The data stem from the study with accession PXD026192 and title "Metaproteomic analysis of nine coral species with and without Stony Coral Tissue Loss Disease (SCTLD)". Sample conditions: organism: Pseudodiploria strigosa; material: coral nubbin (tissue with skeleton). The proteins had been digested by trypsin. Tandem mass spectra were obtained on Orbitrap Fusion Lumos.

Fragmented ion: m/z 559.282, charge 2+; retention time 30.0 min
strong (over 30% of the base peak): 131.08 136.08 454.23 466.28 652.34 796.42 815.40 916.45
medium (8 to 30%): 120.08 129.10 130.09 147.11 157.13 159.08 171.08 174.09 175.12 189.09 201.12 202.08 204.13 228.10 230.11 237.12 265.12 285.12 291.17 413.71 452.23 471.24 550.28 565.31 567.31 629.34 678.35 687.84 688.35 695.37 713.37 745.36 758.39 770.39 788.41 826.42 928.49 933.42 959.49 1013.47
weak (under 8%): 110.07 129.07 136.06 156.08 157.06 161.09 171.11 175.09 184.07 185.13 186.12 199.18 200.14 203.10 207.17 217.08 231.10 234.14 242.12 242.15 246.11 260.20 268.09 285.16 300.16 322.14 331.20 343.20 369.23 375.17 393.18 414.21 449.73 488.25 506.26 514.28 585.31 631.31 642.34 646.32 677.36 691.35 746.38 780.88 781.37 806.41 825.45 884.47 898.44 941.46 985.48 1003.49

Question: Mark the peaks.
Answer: 147.11 is y1 +K, 204.13 is y2 +G, 291.17 is y3 +S, 454.23 is y4 +Y, 567.31 is y5 +I, 695.37 is y6 +Q, 796.42 is y7 +T, 959.49 is y8 +Y, 159.08 is b2 +SA, 322.14 is b3 +Y, 129.10 is y1-H2O, 130.09 is y1-NH3, 186.12 is y2-H2O, 677.36 is y6-H2O, 678.35 is y6-NH3, 471.24 is y8-H2O²⁺, 646.32 is b6-H2O, 131.08 is a2, 343.20 is internal TQI, 375.17 is internal YTQ-H2O, 393.18 is internal YTQ, 506.26 is internal YTQI, 136.08 is imm Y

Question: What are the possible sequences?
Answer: SAYTQIYSGK
Assignment confidence: almost certain, 99%
Next best: n/a

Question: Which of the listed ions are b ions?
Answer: b2 and b3.

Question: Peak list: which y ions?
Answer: y1, y2, y3, y4, y5, y6, y7 and y8.

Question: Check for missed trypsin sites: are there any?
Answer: None.